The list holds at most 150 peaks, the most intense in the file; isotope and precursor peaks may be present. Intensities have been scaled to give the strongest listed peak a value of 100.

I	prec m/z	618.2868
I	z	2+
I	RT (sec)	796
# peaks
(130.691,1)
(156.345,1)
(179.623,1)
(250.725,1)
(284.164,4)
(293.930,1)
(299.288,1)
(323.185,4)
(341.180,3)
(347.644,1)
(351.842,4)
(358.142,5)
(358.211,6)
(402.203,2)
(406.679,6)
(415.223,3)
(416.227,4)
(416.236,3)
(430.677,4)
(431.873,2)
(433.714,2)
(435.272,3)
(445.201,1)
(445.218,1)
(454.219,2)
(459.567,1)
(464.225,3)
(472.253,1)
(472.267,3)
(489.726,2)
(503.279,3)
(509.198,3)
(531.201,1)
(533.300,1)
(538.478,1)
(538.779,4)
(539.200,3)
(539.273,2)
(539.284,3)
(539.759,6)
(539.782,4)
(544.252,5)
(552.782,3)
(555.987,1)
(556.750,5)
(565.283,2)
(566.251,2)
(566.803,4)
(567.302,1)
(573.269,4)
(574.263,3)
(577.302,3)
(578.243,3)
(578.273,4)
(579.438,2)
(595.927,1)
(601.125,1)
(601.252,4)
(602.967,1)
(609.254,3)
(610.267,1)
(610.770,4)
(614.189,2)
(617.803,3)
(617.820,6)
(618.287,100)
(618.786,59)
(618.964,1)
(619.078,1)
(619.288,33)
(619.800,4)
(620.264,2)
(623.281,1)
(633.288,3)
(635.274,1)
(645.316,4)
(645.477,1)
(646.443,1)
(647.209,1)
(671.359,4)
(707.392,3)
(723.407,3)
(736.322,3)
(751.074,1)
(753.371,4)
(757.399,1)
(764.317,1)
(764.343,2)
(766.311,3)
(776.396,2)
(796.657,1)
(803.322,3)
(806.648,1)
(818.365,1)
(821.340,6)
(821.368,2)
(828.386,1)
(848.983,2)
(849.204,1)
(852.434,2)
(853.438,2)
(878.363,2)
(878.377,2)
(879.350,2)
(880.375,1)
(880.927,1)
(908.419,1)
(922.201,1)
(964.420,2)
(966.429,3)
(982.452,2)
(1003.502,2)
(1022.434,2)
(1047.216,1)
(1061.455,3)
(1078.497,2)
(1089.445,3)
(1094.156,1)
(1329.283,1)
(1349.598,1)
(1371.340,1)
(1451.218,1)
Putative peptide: GREEYE[Carbamidomethyl]GPNK
Confidence: tentative, 50%
Could also be: something else (tentative, 50%)
Observed mass: 1234.559 Da
Fragment matches:
  821.340 b6
  358.211 y3
  430.677 b7-H2O++
  803.322 b6-H2O
  415.223 y4
  1061.455 a9
  1089.445 b9
  341.180 y3-NH3
  1022.434 y8
  764.343 y6
  878.363 b7
  635.274 b5

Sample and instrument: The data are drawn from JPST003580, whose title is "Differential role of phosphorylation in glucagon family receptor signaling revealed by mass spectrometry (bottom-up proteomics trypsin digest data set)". Biological source: Homo sapiens. enzyme=trypsin.